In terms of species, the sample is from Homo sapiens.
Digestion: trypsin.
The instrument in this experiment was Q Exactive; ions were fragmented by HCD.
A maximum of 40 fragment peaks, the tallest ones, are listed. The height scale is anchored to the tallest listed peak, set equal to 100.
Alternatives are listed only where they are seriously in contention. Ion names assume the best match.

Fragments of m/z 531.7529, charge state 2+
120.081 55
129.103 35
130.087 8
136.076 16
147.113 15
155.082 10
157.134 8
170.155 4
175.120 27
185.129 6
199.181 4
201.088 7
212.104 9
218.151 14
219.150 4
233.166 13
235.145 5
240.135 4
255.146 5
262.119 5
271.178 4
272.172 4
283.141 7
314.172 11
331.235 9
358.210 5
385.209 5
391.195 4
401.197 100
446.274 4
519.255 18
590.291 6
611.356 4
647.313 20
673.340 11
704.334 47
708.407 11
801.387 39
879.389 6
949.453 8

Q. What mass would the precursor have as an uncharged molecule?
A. M = (m/z − 1.00728) × 2 = 1061.491 Da.

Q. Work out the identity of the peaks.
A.
imm. F: 120.081
internal PG: 155.082
y_1: 175.120
internal PGG: 212.104
b_3: 262.119
internal PGGA: 283.141
y_3: 391.195
y_9 2+: 401.197
y_5: 519.255
y_6: 590.291
y_7: 647.313
y_8: 704.334
y_9: 801.387

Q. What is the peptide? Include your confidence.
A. GGFPGGAGASER
Reliability: confident, 99%

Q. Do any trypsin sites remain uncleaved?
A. No missed cleavages.